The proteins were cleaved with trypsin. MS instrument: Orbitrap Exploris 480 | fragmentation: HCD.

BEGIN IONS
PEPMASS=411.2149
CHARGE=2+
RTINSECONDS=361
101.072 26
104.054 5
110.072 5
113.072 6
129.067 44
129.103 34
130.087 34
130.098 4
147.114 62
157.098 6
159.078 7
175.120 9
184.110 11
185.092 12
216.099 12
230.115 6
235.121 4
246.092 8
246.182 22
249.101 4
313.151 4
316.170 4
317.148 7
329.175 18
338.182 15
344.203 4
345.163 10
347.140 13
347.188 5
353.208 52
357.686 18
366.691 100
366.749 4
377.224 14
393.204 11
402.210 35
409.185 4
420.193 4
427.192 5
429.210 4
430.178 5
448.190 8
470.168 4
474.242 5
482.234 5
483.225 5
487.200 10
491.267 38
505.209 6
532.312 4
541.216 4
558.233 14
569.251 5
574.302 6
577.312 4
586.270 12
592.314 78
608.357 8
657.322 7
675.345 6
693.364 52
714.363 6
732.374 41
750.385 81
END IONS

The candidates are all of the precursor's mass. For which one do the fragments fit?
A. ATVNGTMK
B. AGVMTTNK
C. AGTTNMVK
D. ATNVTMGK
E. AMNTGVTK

(C)
The b and y ions that match come to 2 for A, 5 for B, 10 for C, 2 for D and 2 for E.

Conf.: almost certain
Annotated peaks: a(2) 101.072; imm(M) 104.054; b(2) 129.067; y(1)-H2O 129.103; y(1)-NH3 130.087; y(1) 147.114; GT internal 159.078; TN internal 216.099; b(3) 230.115; NM internal 246.092; y(2) 246.182; b(4)-H2O 313.151; TTN internal 317.148; y(6)-H2O 2+ 338.182; NMV internal 345.163; TNM internal 347.140; y(6) 2+ 347.188; y(7)-H2O 2+ 366.691; y(3) 377.224; parent-H2O 2+ 402.210; b(5)-H2O 427.192; TTNM internal 448.190; y(4)-NH3 474.242; y(4) 491.267; b(6)-H2O 558.233; y(5)-H2O 574.302; y(5) 592.314; y(6) 693.364; y(7)-H2O 732.374; y(7) 750.385